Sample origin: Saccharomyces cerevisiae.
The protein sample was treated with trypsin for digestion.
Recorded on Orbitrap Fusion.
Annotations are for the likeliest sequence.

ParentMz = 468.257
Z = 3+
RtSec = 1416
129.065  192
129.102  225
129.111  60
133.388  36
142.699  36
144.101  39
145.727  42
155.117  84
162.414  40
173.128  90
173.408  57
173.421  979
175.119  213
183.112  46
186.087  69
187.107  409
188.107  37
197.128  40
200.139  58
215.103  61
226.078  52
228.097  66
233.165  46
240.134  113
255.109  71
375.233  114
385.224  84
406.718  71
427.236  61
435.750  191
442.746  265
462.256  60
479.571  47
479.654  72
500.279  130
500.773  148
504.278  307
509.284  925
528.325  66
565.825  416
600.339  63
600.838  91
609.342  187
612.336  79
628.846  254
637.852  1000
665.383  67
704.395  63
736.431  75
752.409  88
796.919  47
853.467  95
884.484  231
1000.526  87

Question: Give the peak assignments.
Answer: y1 +R (175.12), y6++ (385.22), y7++ +T (435.75), y8++ +F (509.28), y9++ +I (565.83), y10++ +S (609.34), y11++ +G (637.85), b2 +GA (129.07), b3 +G (186.09), y4-NH3 (528.33), y5-NH3 (665.38), y6-NH3 (752.41), y7-NH3 (853.47), y7-NH3++ (427.24), y8-NH3 (1000.53), y8-H2O++ (500.28), y8-NH3++ (500.77), y10-H2O++ (600.34), y11-H2O++ (628.85), b4-H2O (255.11), p-H2O+++ (462.26), y10-H2O++ iso1 (600.84)

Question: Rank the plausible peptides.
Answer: GAGSIFTSHTRLR (prob. 0.99)

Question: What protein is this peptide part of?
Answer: Large ribosomal subunit protein uL2B (RPL2B, P0CX46), residues 11 to 23.

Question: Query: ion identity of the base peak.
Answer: Peak at m/z 637.852, assigned y11++: the last 11 residues (GSIFTSHTRLR), charge 2+.

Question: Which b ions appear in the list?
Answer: b2 and b3.